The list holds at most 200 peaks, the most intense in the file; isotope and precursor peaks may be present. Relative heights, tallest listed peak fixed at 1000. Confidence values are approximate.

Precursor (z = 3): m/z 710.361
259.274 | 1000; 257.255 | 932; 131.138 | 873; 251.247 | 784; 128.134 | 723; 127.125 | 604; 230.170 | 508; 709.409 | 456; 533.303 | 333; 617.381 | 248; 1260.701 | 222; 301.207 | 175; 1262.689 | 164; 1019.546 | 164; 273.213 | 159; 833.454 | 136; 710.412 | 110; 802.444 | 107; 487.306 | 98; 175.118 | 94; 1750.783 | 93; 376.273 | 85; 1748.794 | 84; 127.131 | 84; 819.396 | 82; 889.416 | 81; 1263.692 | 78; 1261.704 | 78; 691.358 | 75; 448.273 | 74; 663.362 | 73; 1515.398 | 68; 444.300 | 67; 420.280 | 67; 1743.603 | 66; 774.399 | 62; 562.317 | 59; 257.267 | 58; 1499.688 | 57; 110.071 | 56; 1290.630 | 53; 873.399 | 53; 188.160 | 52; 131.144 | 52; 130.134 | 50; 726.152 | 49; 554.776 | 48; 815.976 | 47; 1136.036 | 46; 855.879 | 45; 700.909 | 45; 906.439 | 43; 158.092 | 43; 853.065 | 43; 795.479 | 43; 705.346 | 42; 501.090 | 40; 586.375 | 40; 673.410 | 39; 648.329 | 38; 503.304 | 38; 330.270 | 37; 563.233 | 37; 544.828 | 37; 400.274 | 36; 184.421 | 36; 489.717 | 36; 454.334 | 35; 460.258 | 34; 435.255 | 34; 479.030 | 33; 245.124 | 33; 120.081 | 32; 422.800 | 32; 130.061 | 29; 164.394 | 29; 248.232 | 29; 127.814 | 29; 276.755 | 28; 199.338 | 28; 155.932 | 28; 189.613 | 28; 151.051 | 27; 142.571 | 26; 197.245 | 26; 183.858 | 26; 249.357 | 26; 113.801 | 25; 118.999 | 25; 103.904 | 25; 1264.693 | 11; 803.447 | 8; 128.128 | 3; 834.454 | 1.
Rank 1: (+229.16)-AFNEM(+15.99)DK(+229.16)NGDGTLSR
Match probability: 99%
Modified residues: a TMT 6/10/11-plex tag on the N-terminus, oxidation on M5 and a TMT 6/10/11-plex tag on K7
Elemental formula: C83[13C]8H147N23[15N]2O31S
Matched intensity: 39%
Bonds covered: 9 of 14
From protein: Sulfhydryl light chain (MGAL_10B003648, A0A8B6FBT9)
Order taken from the database: M5-K7, G11-S14
Interpreted peaks:
- 131.138: reporter
- 128.134: reporter
- 127.125: reporter
- 230.170: cleaved tag
- 533.303: y5
- 301.207: b1
- 273.213: a1
- 175.118: y1
- 127.131: reporter
- 819.396: y8
- 691.358: b4
- 448.273: b2
- 663.362: a4
- 420.280: a2
- 774.399: b5-CH4SO
- 562.317: b3
- 131.144: reporter
- 130.134: reporter
- 158.092: y1-NH3
- 705.346: y7
- 648.329: y6
- 245.124: y2-NH3
- 120.081: imm F
- 128.128: reporter
Probably co-isolated: (+229.16)-AVSVSEPGSK(+229.16) (2+, m/z 709.92): y1 376.273, b2 400.274, b3 487.306, b4 586.375, y4 617.381, b5 673.410, b6 802.444, y6 833.454

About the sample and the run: The sample analysed here came from Mytilus galloprovincialis. The sample: run type: fraction series; material: gills; mixed conditions: control, solvent control (acetone) and TDCPP 10 µg/L at 7 and 28 days; extract: high pH reversed-phase peptide fraction; fraction: fraction 4. Proteolysis was carried out with trypsin. What were the spectra measured on? LTQ Orbitrap Elite.